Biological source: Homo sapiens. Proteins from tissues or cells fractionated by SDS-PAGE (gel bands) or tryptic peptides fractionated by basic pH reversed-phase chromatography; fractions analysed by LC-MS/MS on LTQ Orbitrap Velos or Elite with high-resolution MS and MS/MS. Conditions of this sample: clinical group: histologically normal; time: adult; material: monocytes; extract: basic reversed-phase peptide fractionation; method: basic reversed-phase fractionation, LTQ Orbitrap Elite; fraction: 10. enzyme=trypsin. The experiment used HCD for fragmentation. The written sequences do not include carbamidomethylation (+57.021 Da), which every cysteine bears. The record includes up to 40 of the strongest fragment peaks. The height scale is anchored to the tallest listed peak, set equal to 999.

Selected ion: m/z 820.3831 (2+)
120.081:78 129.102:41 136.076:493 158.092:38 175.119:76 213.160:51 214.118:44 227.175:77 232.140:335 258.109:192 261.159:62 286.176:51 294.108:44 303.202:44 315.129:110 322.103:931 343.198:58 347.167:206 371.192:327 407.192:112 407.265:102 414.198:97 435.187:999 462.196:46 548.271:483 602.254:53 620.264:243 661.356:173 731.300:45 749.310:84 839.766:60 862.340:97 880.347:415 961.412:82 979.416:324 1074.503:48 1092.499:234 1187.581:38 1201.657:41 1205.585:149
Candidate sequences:
1. [Carbamyl]-DYLLLVMEGTDDGR, probability 0.99
Modifications: carbamylation on the N-terminus | Formula: C69H110N18O26S | Monoisotopic mass: 1638.7559 Da | Precursor mass error: -2.6 ppm | Matched intensity: 81% | From protein: Adipocyte plasma membrane-associated protein (APMAP, Q9HDC9) | Organism: Homo sapiens | Order not fixed by the main ion series: D1-Y2, G9-T10
Fragment assignments: 435.187 [b3], 322.103 [b2], 136.076 [Imm-Y], 548.271 [b4], 880.347 [y8], 232.140 [y2], 979.416 [y9], 620.264 [y6], 1092.499 [y10], 347.167 [y3], 661.356 [b5], 1205.585 [y11], 407.192 [a3], 862.340 [y8-H2O], 749.310 [y7], 961.412 [y9-H2O], 227.175 [internal LL], 175.119 [y1], 602.254 [y6-H2O], 213.160 [internal LV], 462.196 [y4], 731.300 [y7-H2O], 294.108 [a2], 158.092 [y1-NH3], 1187.581 [y11-H2O]